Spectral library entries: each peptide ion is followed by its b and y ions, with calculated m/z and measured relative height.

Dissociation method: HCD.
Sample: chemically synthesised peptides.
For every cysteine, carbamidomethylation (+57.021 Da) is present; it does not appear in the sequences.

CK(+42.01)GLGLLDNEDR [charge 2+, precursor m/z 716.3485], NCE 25
175.1190[20.0] (y1+)
290.1459[6.0] (y2+)
331.1435[40.0] (b2+)
388.1649[37.0] (b3+)
501.2490[34.0] (b4+)
533.2314[15.0] (y4+)
558.2704[10.0] (b5+)
636.3331[9.0] (y11++)
648.2584[27.0] (y5+)
671.3545[14.0] (b6+)
761.3424[32.0] (y6+)
784.4386[7.0] (b7+)
874.4265[16.0] (y7+)
899.4655[4.0] (b8+)
931.4479[90.0] (y8+)
1013.5084[66.0] (b9+)
1044.5320[20.0] (y9+)
1101.5535[100.0] (y10+)
1142.5510[3.0] (b10+)

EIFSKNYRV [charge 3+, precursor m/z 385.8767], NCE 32
118.0863[6.0] (y1+)
274.1874[7.0] (y2+)
340.1979[17.0] (y5++)
383.7140[37.0] (y6++)
390.2024[3.0] (b3+)
437.2507[26.0] (y3+)
457.2481[21.0] (y7++)
551.2936[100.0] (y4+)
679.3886[27.0] (y5+)
766.4206[34.0] (y6+)
913.4890[2.0] (y7+)

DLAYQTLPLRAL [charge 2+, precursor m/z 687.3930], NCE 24
132.1019[19.2] (y1+)
203.1390[5.5] (y2+)
229.1183[30.1] (b2+)
300.1554[63.0] (b3+)
359.2401[6.8] (y3+)
456.2873[2.7] (y8++)
463.2187[13.7] (b4+)
537.8190[12.3] (y9++)
569.3770[100.0] (y5+)
586.3271[4.1] (b10++)
591.2773[9.6] (b5+)
682.4610[23.3] (y6+)
692.3250[12.3] (b6+)
783.5087[46.6] (y7+)
805.4091[12.3] (b7+)
911.5673[39.7] (y8+)
1074.6306[16.4] (y9+)
1145.6677[6.8] (y10+)